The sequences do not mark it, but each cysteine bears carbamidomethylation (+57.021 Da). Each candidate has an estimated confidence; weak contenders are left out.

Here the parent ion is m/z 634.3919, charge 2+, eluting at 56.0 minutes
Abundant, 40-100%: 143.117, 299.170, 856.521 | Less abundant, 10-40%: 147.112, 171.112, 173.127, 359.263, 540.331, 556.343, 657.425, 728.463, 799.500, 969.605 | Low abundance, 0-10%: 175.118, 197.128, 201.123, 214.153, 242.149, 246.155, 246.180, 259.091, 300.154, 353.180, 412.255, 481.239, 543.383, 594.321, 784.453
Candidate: GIQLGAANALLVK 0.99
Modifications: none; Mass error: +2.6 ppm; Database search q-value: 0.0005; Neutral mass: 1266.769 Da
Fragment matches:
147.112 y(1)
246.180 y(2)
359.263 y(3)
543.383 y(5)
657.425 y(6)
728.463 y(7)
799.500 y(8)
856.521 y(9)
969.605 y(10)
171.112 b(2)
299.170 b(3)
412.255 b(4)
594.321 b(7)-NH3
143.117 a(2)
214.153 internal IQ-CO
242.149 internal IQ

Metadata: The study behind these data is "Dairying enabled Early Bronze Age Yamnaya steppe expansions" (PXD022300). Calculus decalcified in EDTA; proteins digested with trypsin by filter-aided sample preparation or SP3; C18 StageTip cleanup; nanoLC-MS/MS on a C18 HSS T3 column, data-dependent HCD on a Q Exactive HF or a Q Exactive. Sample details: organism: Homo sapiens; material: dental calculus (ancient). Proteins were proteolysed with trypsin. Instrument of acquisition: Q Exactive HF.